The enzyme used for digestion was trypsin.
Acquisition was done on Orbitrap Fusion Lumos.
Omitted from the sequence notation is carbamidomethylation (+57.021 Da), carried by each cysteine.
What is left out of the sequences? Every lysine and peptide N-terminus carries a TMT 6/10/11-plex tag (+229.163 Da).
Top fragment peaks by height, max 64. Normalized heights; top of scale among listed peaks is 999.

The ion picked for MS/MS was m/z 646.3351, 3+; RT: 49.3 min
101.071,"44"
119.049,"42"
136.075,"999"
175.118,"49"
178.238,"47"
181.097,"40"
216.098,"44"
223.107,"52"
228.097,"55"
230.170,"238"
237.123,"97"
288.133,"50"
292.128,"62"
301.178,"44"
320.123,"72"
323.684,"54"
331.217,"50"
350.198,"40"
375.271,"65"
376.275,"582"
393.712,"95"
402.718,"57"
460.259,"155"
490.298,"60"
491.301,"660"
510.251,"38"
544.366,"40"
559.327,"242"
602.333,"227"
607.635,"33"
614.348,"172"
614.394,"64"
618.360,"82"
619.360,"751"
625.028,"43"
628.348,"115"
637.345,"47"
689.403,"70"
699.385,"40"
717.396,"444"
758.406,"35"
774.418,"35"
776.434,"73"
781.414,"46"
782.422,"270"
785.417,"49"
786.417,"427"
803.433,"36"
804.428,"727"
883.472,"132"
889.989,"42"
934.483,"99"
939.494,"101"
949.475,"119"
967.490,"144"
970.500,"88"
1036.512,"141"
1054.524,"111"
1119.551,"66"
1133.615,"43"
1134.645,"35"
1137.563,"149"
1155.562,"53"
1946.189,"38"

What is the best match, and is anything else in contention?
TEVSASYSTYQDK (very high, 99%)

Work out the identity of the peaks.
101.071: imm. Q
136.075: imm. Y
230.170: cleaved tag
292.128: internal YQ
301.178: y(3)-H2O++
331.217: b(1)
376.275: y(1)
460.259: b(2)
491.301: y(2)
559.327: b(3)
602.333: y(3)-NH3
619.360: y(3)
628.348: b(4)-H2O
689.403: a(5)
699.385: b(5)-H2O
717.396: b(5)
776.434: a(6)
782.422: y(4)
786.417: b(6)-H2O
804.428: b(6)
883.472: y(5)
939.494: a(7)
949.475: b(7)-H2O
967.490: b(7)
970.500: y(6)
1036.512: b(8)-H2O
1054.524: b(8)
1137.563: b(9)-H2O
1155.562: b(9)